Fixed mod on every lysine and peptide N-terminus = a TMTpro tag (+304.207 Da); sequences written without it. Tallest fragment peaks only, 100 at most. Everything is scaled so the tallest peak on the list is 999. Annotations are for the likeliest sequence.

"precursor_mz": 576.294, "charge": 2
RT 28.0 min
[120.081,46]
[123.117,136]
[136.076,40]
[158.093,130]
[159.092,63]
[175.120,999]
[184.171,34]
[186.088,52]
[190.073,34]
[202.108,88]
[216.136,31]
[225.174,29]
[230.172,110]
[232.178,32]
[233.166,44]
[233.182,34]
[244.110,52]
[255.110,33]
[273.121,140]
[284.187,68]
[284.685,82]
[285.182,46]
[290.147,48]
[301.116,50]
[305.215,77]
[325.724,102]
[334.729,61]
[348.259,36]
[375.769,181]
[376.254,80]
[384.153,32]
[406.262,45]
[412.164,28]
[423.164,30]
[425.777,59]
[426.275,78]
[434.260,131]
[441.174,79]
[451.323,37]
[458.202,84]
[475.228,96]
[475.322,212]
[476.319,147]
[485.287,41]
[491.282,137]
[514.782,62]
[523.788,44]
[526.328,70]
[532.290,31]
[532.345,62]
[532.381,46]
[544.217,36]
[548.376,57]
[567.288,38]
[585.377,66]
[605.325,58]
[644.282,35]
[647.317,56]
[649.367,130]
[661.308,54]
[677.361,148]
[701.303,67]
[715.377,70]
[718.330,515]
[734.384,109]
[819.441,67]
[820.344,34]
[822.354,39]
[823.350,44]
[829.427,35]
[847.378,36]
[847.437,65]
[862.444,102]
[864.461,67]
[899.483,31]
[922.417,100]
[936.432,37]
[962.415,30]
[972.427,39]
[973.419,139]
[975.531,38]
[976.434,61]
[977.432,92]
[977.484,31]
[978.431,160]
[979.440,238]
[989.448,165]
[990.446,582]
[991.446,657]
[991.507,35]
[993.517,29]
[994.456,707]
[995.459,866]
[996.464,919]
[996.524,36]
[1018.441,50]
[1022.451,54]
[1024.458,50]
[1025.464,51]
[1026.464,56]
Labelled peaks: y1 at 175.120 | y2 at 290.147 | y4 at 475.228 | y5 at 661.308 | y6 at 718.330 | b1 at 434.260 | b2 at 491.282 | b3 at 677.361 | b4 at 734.384 | b5 at 862.444 | y1-NH3 at 158.093 | y2-NH3 at 273.121 | y4-NH3 at 458.202 | y5-NH3 at 644.282 | y6-NH3 at 701.303 | a1 at 406.262 | a3 at 649.367 | prec-H2O^2+ at 567.288 | internal GQD at 301.116 | imm W at 159.092 | whole tag at 305.215
Candidate: EGWGQDR (confident)
Modifications: only the fixed ones | Theoretical neutral mass: 1150.5692 Da | Cleavages seen: 6 of 6 | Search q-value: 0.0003 | Measured neutral mass: 1150.573 Da

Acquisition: This one is from Mus musculus. Conditions of this sample: run type: fraction series; material: hippocampus; fraction: 27. The enzyme used for digestion was trypsin. Fragmentation was carried out by HCD, with Orbitrap Exploris 480 as the instrument.